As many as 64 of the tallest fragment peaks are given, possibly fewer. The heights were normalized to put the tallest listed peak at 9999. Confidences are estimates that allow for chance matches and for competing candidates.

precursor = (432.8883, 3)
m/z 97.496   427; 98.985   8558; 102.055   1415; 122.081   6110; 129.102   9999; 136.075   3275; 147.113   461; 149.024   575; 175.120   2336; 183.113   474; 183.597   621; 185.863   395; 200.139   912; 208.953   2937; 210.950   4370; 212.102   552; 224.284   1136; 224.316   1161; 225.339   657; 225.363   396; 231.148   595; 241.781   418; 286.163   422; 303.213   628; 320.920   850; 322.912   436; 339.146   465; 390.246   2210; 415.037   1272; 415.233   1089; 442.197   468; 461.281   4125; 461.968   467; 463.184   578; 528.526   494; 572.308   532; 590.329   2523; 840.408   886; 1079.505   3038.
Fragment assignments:
y1 +R	175.12
y2 +K	303.21
y3 +S	390.25
y4 +A	461.28
y4(2+)	231.15
y5 +E	590.33
y7 +SY	840.41
b2 +AK	200.14
y5-18	572.31
y9-18	1079.51
b2-17	183.11
Imm-E	102.06
Imm-Y	136.08
Leading candidate: AKQESYEASKR - very high
Molecular formula: C54H89N17O20
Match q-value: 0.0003
Protein's organism: Saccharomyces cerevisiae
Neutral mass: 1295.643 Da
Stretches of unproven order: A1-K2, Q3-E4, S5-Y6

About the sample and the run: Species in the dataset: Chlamydomonas reinhardtii and Saccharomyces cerevisiae. Experimental condition: material: cell lysate; medium: full medium with 2% glucose; extract: GFP-Trap co-immunoprecipitation, on-bead tryptic digest. Digestion: trypsin. Spectra were acquired on Q Exactive HF. Multiply charged fragments may be listed at their singly charged m/z, since the data were charge-deconvoluted.